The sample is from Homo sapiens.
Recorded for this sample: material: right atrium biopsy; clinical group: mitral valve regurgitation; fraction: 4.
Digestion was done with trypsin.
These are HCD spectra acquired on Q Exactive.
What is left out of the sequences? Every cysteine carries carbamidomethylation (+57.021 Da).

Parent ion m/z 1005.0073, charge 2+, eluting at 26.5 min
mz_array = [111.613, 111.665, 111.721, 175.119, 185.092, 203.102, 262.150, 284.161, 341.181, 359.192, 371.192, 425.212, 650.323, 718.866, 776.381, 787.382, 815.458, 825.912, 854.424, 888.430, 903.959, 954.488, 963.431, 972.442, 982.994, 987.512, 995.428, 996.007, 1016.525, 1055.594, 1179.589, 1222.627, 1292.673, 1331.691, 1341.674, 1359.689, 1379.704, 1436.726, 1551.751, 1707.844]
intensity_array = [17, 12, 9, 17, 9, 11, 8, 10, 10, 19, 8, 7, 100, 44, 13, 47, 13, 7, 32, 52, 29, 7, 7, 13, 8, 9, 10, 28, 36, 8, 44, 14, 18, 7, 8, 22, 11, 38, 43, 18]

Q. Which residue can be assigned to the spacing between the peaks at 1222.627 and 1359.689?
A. Gap of 137.062 observed, consistent with residue mass 137.059 for histidine (H).

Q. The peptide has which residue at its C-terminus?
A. Arginine [R].

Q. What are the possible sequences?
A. TTVGVDGSLYKTHPQYSR [almost certain]

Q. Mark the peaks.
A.
175.12,y_1
185.09,b_2-18
203.10,b_2
262.15,y_2
284.16,b_3-18
341.18,b_4-18
359.19,b_4
371.19,int(VGVD)
425.21,y_3
650.32,y_5
718.87,y_12^2
776.38,y_13^2
787.38,y_6
825.91,y_14^2
854.42,y_15^2
888.43,y_7
903.96,y_16^2
954.49,y_17^2
996.01,parent-18^2
1016.53,y_8
1179.59,y_9
1222.63,b_12
1292.67,y_10
1331.69,a_13
1341.67,b_13-18
1359.69,b_13
1379.70,y_11
1436.73,y_12
1551.75,y_13
1707.84,y_15

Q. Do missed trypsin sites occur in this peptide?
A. It contains 1, located after K11.

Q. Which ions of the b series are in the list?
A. b2, b4, b12 and b13.

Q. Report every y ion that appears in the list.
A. y1, y2, y3, y5, y6, y7, y8, y9, y10, y11, y12, y13, y14, y15, y16 and y17.

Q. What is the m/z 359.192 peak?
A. m/z 359.192 represents b_4, namely the first 4 residues (TTVG), charge 1+.